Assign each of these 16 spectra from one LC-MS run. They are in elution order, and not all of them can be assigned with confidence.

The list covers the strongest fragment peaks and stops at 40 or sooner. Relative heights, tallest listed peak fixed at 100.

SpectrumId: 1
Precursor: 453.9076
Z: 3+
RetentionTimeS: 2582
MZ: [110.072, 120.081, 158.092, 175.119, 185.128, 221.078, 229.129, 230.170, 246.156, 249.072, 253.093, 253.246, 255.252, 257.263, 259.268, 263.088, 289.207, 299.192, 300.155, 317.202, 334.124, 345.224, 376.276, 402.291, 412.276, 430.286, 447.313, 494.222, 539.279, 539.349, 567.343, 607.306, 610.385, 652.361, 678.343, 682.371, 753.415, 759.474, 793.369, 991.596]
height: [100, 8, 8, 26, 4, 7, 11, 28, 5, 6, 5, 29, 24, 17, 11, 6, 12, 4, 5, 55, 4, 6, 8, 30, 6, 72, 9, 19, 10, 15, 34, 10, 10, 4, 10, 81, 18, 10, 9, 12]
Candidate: [+229.1629]-SIHDALC[+45.9877]VAR
Estimated probability: 90%
Could also be: none
Observed mass: 1358.701 Da
Peak identities:
imm H 110.072
b4 682.371
b2 430.286
b1 317.202
b3 567.343
a2 402.291
intact tag 230.170
y1 175.119
y4 494.222
b5 753.415
a3 539.349
a1 289.207
y2-17 229.129
y6 678.343
y5 607.306
y7 793.369
y1-17 158.092
int C[+45.9877]V-28 221.078
int LC[+45.9877] 263.088
int C[+45.9877]V 249.072
y3 345.224
b2-18 412.276
y2 246.156
int DAL 300.155
int HD 253.093
int ALC[+45.9877] 334.124
int AL 185.128

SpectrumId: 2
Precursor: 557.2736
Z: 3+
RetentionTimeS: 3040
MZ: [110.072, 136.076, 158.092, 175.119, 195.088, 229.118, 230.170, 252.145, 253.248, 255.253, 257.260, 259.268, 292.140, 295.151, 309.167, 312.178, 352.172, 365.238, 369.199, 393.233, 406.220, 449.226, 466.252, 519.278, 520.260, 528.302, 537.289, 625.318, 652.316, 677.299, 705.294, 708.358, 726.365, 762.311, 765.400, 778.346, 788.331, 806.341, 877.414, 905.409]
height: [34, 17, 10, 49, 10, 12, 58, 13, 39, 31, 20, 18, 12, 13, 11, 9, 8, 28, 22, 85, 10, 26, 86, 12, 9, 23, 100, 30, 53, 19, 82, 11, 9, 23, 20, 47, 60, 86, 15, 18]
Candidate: [+229.1629]-YYC[+45.9877]TVIDAPGHR
Estimated probability: 90%
Could also be: none
Observed mass: 1668.799 Da
Peak identities:
y5 537.289
y4 466.252
b4 806.341
b1 393.233
b3 705.294
b4-18 788.331
intact tag 230.170
y6 652.316
y1 175.119
a4 778.346
imm H 110.072
a1 365.238
y4-17 449.226
a2 528.302
y3 369.199
y7 765.400
a3 677.299
b5 905.409
imm Y 136.076
a5 877.414
y2-17 295.151
int PGH 292.140
int ID 229.118
y1-17 158.092
int GH 195.088
y5-17 520.260
y2 312.178
y3-17 352.172

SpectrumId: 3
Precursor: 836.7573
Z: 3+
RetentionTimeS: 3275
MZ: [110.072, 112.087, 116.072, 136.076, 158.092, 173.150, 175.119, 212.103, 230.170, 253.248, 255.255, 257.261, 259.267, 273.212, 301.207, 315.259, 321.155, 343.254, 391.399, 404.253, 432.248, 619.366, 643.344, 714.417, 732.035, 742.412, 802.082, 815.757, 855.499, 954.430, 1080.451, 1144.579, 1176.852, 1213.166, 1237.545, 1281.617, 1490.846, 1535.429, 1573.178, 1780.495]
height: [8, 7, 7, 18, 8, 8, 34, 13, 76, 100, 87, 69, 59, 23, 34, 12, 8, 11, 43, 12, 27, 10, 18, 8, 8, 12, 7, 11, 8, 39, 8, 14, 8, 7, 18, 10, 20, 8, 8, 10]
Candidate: (+229.16)-AMPNVLM(+15.99)LRPADGNETAGSYR
Estimated probability: 90%
Could also be: none
Modifications: a TMT 6/10/11-plex tag on the N-terminus and oxidation on M7
Explained intensity: 41%
Observed mass: 2507.250 Da
Order not fixed by the main ion series: P3-N4, M7-R9, P10-D12, G13-Y20
Peak identities:
intact tag 230.170
y9 954.430
y1 175.119
b1 301.207
b2 432.248
a1 273.212
b12-64 1490.846
b4 643.344
y12 1237.545
imm Y 136.076
a2 404.253
b5 742.412
a5 714.417
y2-17 321.155
y1-17 158.092
b6 855.499
imm R-17 112.087

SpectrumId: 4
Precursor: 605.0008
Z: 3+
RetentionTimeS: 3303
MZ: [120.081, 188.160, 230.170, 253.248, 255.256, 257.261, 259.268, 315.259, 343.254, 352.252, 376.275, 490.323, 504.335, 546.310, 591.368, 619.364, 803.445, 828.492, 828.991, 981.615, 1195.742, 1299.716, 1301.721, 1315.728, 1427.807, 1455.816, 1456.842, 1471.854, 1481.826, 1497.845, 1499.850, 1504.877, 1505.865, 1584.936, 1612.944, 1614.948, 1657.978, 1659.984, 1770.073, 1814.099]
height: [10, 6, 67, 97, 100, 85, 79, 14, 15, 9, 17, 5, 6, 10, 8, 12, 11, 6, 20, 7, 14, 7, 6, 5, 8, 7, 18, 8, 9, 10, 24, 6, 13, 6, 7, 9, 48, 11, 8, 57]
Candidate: (+229.16)-NTTVTGVEMFQK(+229.16)
Estimated probability: 90%
Could also be: none
Modifications: a TMT 6/10/11-plex tag on the N-terminus and a TMT 6/10/11-plex tag on K12
Explained intensity: 14%
Observed mass: 1811.981 Da
Order not fixed by the main ion series: N1-T3, V4-G6, V7-F10
Peak identities:
intact tag 230.170
y1 376.275
b6 803.445
imm F 120.081
b3 546.310
y2 504.335

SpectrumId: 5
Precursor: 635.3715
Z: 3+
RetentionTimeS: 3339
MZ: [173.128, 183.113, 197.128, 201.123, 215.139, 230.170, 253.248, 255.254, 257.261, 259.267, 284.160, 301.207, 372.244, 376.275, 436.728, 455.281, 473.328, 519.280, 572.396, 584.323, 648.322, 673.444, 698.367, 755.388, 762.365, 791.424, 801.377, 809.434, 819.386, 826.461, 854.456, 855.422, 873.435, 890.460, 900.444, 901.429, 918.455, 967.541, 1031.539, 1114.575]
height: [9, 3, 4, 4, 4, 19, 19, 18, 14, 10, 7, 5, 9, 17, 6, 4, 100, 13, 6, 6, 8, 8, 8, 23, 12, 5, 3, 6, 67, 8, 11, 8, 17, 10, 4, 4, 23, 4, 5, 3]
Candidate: (+229.16)-AAM(+15.99)ENGVLTVTVPK(+229.16)
Estimated probability: 80%
Could also be: none
Observed mass: 1903.093 Da
Peak identities:
y2 473.328
b6 819.386
b7 918.455
b6-64 755.388
intact tag 230.170
y1 376.275
b3 519.280
b5 762.365
b7-64 854.456
a7 890.460
int TV-28 173.128
b2 372.244
y4 673.444
b4 648.322
b5-64 698.367
b4-64 584.323
y3 572.396
b8 1031.539
b1 301.207
int LT 215.139
int TV 201.123
b3-64 455.281
b8-64 967.541
b7-17 901.429
int VP 197.128
b7-18 900.444
b9-18 1114.575
b6-18 801.377
int TV-18 183.113

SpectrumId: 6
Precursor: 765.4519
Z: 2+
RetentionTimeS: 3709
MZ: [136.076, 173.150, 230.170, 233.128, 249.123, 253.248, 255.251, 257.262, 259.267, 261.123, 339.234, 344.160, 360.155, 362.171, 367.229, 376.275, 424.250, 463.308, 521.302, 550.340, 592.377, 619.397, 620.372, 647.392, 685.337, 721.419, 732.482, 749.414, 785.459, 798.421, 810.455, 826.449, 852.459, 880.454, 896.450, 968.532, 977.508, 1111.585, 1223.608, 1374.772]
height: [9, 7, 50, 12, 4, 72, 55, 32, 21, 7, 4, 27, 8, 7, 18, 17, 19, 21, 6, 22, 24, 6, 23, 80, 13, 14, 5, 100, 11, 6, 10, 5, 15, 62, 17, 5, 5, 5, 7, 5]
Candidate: (+229.16)-YYEILGVSK(+229.16)
Estimated probability: 90%
Could also be: none
Modifications: a TMT 6/10/11-plex tag on the N-terminus and a TMT 6/10/11-plex tag on K9
Explained intensity: 16%
Observed mass: 1528.889 Da
Order not fixed by the main ion series: Y1-E3
Peak identities:
intact tag 230.170
y2 463.308
y1 376.275
b3 685.337
imm Y 136.076
y4 619.397
b4 798.421
y5 732.482
b6 968.532
Likely interfering peptide: (+229.16)-HGPVEM(+15.99)PYTLLYPSSK(+229.16) [z=3] - b2 424.250, b3 521.302, y3 550.340, b4 620.372, y4 647.392, b5 749.414, y5 810.455, b6 896.450

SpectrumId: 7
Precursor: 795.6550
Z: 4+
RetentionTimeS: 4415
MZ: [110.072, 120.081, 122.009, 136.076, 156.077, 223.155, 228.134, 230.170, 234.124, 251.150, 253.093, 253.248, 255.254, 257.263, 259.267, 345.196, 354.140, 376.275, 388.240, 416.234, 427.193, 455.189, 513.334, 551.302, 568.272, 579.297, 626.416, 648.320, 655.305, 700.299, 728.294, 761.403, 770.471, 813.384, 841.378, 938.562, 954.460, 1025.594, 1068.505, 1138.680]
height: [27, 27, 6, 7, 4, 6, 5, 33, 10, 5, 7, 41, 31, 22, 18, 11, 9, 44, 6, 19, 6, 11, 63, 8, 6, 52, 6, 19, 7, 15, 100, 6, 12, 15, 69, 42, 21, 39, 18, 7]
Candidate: [+229.1629]-DAYC[+45.9877]LLNFGDSITTDHISPAGSIHK[+229.1629]
Estimated probability: 90%
Could also be: none
Observed mass: 3178.591 Da
Peak identities:
b4 728.294
b5 841.378
y2 513.334
b3 579.297
y1 376.275
y7 938.562
y8 1025.594
intact tag 230.170
imm F 120.081
imm H 110.072
b6 954.460
b2 416.234
b7 1068.505
a5 813.384
a4 700.299
y5 770.471
b1 345.196
int TTDH 455.189
int TDH 354.140
a3 551.302
int DH 253.093
y9 1138.680
imm Y 136.076
int HI-28 223.155
y3 626.416
a2 388.240
int LN 228.134
int HI 251.150

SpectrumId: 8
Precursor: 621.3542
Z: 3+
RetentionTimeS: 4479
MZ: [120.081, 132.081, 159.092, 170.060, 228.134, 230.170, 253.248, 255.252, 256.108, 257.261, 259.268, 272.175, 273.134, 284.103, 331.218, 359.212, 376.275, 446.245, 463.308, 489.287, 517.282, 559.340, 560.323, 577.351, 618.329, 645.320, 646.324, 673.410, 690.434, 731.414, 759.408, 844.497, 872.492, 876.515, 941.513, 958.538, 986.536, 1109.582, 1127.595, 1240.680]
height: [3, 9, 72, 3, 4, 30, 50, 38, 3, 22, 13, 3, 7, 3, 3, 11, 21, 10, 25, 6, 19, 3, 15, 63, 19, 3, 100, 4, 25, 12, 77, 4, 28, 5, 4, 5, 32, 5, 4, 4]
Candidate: (+229.16)-ESAELLNWLNSK(+229.16)
Estimated probability: 99%
Could also be: none
Modifications: a TMT 6/10/11-plex tag on the N-terminus and a TMT 6/10/11-plex tag on K12
Explained intensity: 77%
Observed mass: 1861.041 Da
Order not fixed by the main ion series: none
Peak identities:
b4 646.324
b5 759.408
imm W 159.092
y3 577.351
b7 986.536
intact tag 230.170
b6 872.492
y2 463.308
y4 690.434
y1 376.275
a4 618.329
b3 517.282
y3-17 560.323
a5 731.414
b1 359.212
b2 446.245
a3 489.287
y5 876.515
a7 958.538
y4-17 673.410
a6 844.497
int LN 228.134
a1 331.218
y3-18 559.340

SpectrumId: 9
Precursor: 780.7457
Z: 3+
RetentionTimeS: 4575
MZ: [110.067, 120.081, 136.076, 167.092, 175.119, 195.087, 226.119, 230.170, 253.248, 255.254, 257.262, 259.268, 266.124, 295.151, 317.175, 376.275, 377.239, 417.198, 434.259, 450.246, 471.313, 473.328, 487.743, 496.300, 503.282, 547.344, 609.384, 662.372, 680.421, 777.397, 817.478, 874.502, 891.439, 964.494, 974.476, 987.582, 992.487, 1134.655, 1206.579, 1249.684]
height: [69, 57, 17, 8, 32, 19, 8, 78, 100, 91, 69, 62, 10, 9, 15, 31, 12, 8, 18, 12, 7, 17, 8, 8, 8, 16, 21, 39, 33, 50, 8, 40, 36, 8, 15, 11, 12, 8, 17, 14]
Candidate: (+229.16)-FGLDDNTVDFIGHALALHR
Estimated probability: 99%
Could also be: none
Modifications: a TMT 6/10/11-plex tag on the N-terminus
Explained intensity: 53%
Observed mass: 2339.215 Da
Order not fixed by the main ion series: A16-H18
Peak identities:
intact tag 230.170
imm F 120.081
b5 777.397
y8 874.502
b4 662.372
b6 891.439
y6 680.421
y1 175.119
y5 609.384
int GH 195.087
b2 434.259
b9 1206.579
b3 547.344
b7-18 974.476
y11 1249.684
b7 992.487
b1 377.239
y9 987.582
int GHA 266.124
y2-17 295.151
y4 496.300
y7 817.478
a7 964.494
int GH-28 167.092
y10 1134.655

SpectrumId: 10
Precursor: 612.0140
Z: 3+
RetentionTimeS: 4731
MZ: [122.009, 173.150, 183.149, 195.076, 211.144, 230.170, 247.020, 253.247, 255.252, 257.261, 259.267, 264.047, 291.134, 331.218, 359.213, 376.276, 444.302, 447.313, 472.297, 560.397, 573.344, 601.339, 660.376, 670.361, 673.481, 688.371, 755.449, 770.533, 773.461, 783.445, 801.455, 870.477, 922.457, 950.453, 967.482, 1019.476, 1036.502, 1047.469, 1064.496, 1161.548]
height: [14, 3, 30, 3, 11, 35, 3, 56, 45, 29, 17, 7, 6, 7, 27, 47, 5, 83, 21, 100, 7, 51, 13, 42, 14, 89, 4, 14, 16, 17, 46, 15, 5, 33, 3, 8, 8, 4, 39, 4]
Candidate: [+229.1629]-ELESLC[+45.9877]NPIIAK[+229.1629]
Estimated probability: 90%
Could also be: none
Observed mass: 1833.020 Da
Peak identities:
y3 560.397
b4 688.371
y2 447.313
b3 601.339
y1 376.276
b5 801.455
b4-18 670.361
b7 1064.496
intact tag 230.170
b6 950.453
int PI-28 183.149
b1 359.213
b2 472.297
b5-18 783.445
a5 773.461
y4 673.481
y5 770.533
a4 660.376
int PI 211.144
a7 1036.502
a3 573.344
int C[+45.9877]N 264.047
a1 331.218
a2 444.302
a6 922.457
b8 1161.548
b7-17 1047.469

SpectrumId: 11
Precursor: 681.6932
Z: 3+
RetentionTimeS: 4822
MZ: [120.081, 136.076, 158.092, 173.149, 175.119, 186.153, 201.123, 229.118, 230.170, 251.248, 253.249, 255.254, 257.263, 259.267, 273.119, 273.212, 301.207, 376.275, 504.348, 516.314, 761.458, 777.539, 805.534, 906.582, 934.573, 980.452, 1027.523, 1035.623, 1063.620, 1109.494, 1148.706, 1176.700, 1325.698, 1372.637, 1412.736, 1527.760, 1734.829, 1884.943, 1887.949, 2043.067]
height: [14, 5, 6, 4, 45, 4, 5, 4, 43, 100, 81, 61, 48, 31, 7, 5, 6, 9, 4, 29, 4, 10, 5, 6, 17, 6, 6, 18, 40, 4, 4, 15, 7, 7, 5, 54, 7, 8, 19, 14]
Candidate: [+229.1629]-AK[+229.1629]FEELC[+45.9877]SDLLDR
Estimated probability: 90%
Could also be: none
Observed mass: 2042.058 Da
Peak identities:
b9 1527.760
y1 175.119
intact tag 230.170
b5 1063.620
y4 516.314
a5 1035.623
b4 934.573
b6 1176.700
imm F 120.081
parent 2043.067
a3 777.539
b7 1325.698
y2-17 273.119
b1 301.207
y1-17 158.092
y8 980.452
a4 906.582
b3 805.534
a1 273.212
b8 1412.736
a6 1148.706
y9 1109.494

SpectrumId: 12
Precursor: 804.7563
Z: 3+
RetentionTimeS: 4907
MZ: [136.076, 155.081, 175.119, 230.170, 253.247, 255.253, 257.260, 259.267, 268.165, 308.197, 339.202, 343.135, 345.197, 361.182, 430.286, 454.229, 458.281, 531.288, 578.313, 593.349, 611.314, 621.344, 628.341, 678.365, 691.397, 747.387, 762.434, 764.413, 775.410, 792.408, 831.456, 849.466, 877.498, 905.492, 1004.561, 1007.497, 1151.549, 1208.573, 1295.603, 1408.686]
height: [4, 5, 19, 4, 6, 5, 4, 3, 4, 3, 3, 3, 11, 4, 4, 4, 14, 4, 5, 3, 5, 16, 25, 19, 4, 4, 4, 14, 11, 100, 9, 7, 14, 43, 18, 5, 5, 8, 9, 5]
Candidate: (+229.16)-DLYGNIVLSGGSTMFPGIADR
Estimated probability: 99%
Could also be: none
Modifications: a TMT 6/10/11-plex tag on the N-terminus
Explained intensity: 87%
Observed mass: 2411.247 Da
Order not fixed by the main ion series: G11-S12, T13-M14, G17-I18, A19-D20
Peak identities:
b5 792.408
b6 905.492
y6 628.341
b4 678.365
y1 175.119
b7 1004.561
b3 621.344
a6 877.498
a5 764.413
b2 458.281
y7 775.410
b1 345.197
y13 1295.603
y12 1208.573
int PG 155.081
y6-17 611.314
y11 1151.549
y9 1007.497
y14 1408.686
int PGI 268.165
imm Y 136.076
intact tag 230.170
y3 361.182
a2 430.286
int PGIAD 454.229
y5 531.288
int PGIA 339.202
a3 593.349

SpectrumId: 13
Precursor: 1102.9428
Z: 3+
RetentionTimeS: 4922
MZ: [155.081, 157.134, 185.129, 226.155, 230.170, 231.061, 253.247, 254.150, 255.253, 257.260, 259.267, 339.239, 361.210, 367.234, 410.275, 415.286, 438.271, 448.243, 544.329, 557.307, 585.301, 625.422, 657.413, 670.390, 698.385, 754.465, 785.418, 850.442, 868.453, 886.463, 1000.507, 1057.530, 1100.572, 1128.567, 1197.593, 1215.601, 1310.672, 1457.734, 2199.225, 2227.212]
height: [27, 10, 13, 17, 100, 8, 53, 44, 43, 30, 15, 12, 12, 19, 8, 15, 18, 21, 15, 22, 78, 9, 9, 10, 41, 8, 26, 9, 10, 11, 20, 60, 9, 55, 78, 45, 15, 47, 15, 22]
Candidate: (+229.16)-MSHISTGGGASLELLEGK(+229.16)PLPGVLALDDA
Estimated probability: 90%
Could also be: none
Modifications: a TMT 6/10/11-plex tag on the N-terminus and a TMT 6/10/11-plex tag on K18
Explained intensity: 82%
Observed mass: 3305.807 Da
Order not fixed by the main ion series: L12-E13, L14-K18, P19-A29
Peak identities:
intact tag 230.170
b3 585.301
b11-18 1197.593
b9 1057.530
b10 1128.567
b13 1457.734
b11 1215.601
int PGV 254.150
b4 698.385
int PG 155.081
b5 785.418
a3 557.307
b18 2227.212
b2 448.243
b8 1000.507
int LPGV 367.234
int PGVLA 438.271
int GK(+229.16) 415.286
a18 2199.225
int EGK(+229.16) 544.329
b12-18 1310.672
int LA 185.129
b1 361.210
b6 886.463
b6-18 868.453
int LA-28 157.134
a4 670.390
int GK(+229.16)PL 625.422
a10 1100.572
int LEGK(+229.16) 657.413
int DD 231.061

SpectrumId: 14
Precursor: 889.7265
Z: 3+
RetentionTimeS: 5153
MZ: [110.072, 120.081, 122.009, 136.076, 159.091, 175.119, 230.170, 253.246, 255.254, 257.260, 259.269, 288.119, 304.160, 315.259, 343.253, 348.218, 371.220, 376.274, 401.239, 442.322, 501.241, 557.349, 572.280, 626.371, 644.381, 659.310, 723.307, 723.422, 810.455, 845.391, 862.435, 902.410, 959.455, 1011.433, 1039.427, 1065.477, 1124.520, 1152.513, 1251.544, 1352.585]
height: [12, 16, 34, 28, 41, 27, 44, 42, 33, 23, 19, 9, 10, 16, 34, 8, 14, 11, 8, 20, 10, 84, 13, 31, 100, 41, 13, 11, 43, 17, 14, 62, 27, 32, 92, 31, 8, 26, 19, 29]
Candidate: [+229.1629]-IVDSPC[+45.9877]C[+45.9877]LVTGEYGWSANM[+15.9949]ER
Estimated probability: 90%
Could also be: none
Observed mass: 2666.158 Da
Peak identities:
b4 644.381
b7 1039.427
b3 557.349
y8-64 902.410
intact tag 230.170
y6-64 659.310
imm W 159.091
b1 343.253
a7 1011.433
y9-64 1065.477
b4-18 626.371
y12-64 1352.585
imm Y 136.076
y1 175.119
b8 1152.513
b2 442.322
y11-64 1251.544
y7-64 845.391
a1 315.259
y5-64 572.280
y6 723.307
b5-18 723.422
y4-64 501.241
y2 304.160
int TGE 288.119
a8 1124.520

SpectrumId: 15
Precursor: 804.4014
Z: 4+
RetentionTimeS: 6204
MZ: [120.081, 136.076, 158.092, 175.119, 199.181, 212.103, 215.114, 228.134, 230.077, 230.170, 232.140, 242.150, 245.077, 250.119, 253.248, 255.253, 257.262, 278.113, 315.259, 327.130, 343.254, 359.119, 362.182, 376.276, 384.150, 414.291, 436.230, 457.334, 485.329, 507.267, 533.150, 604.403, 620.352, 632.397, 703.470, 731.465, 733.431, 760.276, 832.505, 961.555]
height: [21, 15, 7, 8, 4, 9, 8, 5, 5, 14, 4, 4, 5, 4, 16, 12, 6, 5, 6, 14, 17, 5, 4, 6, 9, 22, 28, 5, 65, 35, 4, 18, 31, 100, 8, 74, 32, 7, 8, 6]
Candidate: [+229.1629]-IAAFVPNDGC[+45.9877]LNYIEENDEVLIAGFGR
Estimated probability: 90%
Could also be: none
Observed mass: 3213.576 Da
Peak identities:
b4 632.397
b5 731.465
b3 485.329
y5 507.267
y7 733.431
y6 620.352
y4 436.230
b2 414.291
imm F 120.081
a4 604.403
b1 343.254
imm Y 136.076
int PND 327.130
intact tag 230.170
int PNDG 384.150
int PN 212.103
y1 175.119
a5 703.470
y2-17 215.114
y8 832.505
y1-17 158.092
a1 315.259
y9 961.555
int END 359.119
int DE 245.077
int ND 230.077
a3 457.334
int LN 228.134
int NY 278.113
int NY-28 250.119
y3-17 362.182
int PNDGC[+45.9877] 533.150
y2 232.140
int IAG 242.150

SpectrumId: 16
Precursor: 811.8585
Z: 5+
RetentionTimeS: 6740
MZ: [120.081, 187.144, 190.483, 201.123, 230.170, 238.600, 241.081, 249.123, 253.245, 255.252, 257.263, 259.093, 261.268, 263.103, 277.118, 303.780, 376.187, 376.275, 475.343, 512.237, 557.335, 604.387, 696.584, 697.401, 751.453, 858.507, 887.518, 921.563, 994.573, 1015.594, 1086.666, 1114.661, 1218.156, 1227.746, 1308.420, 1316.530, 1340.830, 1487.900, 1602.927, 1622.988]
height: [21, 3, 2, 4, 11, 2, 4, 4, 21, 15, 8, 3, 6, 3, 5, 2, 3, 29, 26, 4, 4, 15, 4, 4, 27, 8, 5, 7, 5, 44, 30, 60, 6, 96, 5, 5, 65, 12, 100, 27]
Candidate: (+229.16)-K(+229.16)GEQNVLIFDLGGGTFDVSLLTIEEGIFEVK(+229.16)
Estimated probability: 90%
Could also be: none
Modifications: a TMT 6/10/11-plex tag on the N-terminus, a TMT 6/10/11-plex tag on K1 and a TMT 6/10/11-plex tag on K31
Explained intensity: 83%
Observed mass: 4054.256 Da
Order not fixed by the main ion series: K1-N5, G12-T15, F16-E25, G26-I27
Peak identities:
b10 1602.927
b7 1227.746
b8 1340.830
b6 1114.661
b5 1015.594
a6 1086.666
y1 376.275
y4 751.453
y2 475.343
imm F 120.081
y3 604.387
b9 1487.900
intact tag 230.170
b11^2 858.507
y6 921.563
y21-18^2 1218.156
int FE 277.118
b15^2 994.573
int SL 201.123
int EE-18 241.081
int TF 249.123
int FD 263.103
int EE 259.093
int IFD 376.187

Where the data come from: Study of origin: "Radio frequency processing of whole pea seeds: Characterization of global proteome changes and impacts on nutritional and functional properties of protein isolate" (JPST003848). Source species: Lathyrus oleraceus subsp. oleraceus. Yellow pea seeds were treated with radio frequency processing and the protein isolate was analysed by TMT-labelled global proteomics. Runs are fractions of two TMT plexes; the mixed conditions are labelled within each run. Conditions of this sample: material: seed protein isolate. Enzymatic digestion was performed using trypsin. Instrument | Q Exactive.